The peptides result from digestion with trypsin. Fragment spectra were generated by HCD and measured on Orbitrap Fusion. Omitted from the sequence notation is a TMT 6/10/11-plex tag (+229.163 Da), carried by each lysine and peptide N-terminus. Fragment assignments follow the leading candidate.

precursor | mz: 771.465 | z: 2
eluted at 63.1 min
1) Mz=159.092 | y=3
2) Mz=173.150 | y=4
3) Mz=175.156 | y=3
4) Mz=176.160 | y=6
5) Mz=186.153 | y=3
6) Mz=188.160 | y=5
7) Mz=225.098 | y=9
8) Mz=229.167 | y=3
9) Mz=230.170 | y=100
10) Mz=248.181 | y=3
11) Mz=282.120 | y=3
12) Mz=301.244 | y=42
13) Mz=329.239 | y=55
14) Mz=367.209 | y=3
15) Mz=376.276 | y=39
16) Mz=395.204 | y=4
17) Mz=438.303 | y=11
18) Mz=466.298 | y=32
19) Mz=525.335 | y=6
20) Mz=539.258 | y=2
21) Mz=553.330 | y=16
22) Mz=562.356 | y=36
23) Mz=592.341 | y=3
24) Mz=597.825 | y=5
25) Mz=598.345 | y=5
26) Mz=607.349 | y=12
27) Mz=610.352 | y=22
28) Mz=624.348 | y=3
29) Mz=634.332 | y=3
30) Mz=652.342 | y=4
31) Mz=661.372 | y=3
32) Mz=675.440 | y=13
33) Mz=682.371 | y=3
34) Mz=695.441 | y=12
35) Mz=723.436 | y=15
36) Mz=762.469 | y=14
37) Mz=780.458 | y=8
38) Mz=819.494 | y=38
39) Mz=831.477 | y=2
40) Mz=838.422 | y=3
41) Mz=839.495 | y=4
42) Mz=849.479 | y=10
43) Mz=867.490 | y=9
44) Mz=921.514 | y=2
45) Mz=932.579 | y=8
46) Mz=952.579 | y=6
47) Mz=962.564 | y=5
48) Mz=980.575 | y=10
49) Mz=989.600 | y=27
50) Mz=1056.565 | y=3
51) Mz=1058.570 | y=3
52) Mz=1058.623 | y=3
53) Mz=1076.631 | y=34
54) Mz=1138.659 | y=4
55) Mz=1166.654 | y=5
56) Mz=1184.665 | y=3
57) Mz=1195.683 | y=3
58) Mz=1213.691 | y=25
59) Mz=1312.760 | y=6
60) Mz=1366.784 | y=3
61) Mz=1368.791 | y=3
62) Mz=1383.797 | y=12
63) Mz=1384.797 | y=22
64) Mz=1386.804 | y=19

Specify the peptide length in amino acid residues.
10 amino acid residues.

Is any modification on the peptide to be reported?
No, there is none to report.

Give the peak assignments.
{"159.092": "immonium W", "225.098": "int HS", "230.170": "cleaved tag", "282.120": "int HSG", "301.244": "a_1", "329.239": "b_1", "376.276": "y_1", "395.204": "int HSGI", "438.303": "a_2", "466.298": "b_2", "525.335": "a_3", "553.330": "b_3", "562.356": "y_2", "592.341": "b_4-18", "598.345": "y_9-18(2+)", "607.349": "y_9(2+)", "610.352": "b_4", "675.440": "y_3", "695.441": "a_5", "723.436": "b_5", "762.469": "y_4", "780.458": "b_6", "819.494": "y_5", "839.495": "a_7", "849.479": "b_7-18", "867.490": "b_7", "932.579": "y_6", "952.579": "a_8", "962.564": "b_8-18", "980.575": "b_8", "989.600": "y_7", "1058.623": "y_8-18", "1076.631": "y_8", "1138.659": "a_9", "1166.654": "b_9", "1195.683": "y_9-18", "1213.691": "y_9"}

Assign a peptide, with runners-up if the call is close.
VHSGIGSLWK (confidence 99%)